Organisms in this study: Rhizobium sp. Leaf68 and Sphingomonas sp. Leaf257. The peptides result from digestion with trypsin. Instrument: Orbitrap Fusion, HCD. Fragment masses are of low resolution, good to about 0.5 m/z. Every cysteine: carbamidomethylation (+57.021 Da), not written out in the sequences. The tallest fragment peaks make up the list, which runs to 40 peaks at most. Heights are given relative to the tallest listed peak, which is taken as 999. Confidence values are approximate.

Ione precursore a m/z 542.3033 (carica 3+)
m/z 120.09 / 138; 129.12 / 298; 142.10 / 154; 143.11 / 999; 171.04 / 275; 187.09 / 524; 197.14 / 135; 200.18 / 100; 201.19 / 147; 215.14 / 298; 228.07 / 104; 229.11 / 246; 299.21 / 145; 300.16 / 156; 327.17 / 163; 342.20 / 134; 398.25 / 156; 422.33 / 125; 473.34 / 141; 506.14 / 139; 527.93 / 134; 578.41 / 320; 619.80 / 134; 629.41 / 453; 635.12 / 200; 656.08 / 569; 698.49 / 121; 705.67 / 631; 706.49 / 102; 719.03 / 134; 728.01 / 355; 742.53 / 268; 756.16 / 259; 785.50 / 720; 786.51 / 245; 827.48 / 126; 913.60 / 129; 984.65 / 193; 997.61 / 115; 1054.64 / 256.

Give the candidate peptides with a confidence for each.
AVGELTGGIEYLFKK [99%]

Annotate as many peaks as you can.
120.09 imm(F), 129.12 y(1)-H2O, 143.11 a(2), 171.04 b(2), 200.18 a(3), 228.07 b(3), 422.33 y(3), 527.93 y(9)++, 578.41 y(10)++, 635.12 y(11)++, 698.49 y(5), 719.03 y(13)-H2O++, 728.01 y(13)++, 827.48 y(6), 997.61 y(8), 1054.64 y(9)

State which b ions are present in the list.
b2 and b3.

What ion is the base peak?
Ion a(2) is the peak at m/z 143.11: the first 2 residues (AV), charge 1+, minus CO.